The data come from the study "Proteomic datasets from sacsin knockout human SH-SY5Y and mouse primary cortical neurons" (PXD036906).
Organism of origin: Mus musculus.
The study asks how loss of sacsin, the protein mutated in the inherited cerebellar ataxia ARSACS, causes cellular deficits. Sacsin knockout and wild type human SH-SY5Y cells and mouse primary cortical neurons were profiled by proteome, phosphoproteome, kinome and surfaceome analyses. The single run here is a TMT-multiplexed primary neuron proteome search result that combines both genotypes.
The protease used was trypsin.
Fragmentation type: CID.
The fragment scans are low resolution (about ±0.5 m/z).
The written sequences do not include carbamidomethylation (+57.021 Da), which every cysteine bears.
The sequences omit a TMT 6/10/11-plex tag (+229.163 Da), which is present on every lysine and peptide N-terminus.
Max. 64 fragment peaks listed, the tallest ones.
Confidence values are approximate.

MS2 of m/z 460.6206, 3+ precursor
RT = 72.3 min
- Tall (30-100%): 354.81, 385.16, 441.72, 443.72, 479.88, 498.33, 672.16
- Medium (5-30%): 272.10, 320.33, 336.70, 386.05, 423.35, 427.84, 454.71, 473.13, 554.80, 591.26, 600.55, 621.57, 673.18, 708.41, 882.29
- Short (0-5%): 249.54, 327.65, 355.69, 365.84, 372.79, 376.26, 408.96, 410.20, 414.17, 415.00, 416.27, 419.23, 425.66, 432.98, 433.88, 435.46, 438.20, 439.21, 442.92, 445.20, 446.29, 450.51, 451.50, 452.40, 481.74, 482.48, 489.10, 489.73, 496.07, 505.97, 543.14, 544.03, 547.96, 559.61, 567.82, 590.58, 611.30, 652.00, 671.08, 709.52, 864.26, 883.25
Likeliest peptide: ALEEPLLLPR
Conf.: 0.99
Next best: none
Mods: only the fixed ones; Molecular formula: C61[13C]4H111N14[15N]O17; Error: +0.9 ppm; Backbone bonds with an ion: 6 of 9; Protein: Adhesion G protein-coupled receptor L1 (Adgrl1, Q80TR1); Position in protein: 1331-1340; Species: Mus musculus; Precursor neutral mass: 1378.840 Da; Stretches of unproven order: A1-E3, P9-R10
Assigned peaks:
ion	m/z
y6++	354.81
y4 or b7++	498.33
y3	385.16
b6++	441.72
b4	672.16
prec-H2O+++	454.71
b4 iso1	673.18
y6	708.41
b8++	554.80
y2	272.10
y3 iso1	386.05
y7++	419.23
b3	543.14
y5	611.30
y6 iso1	709.52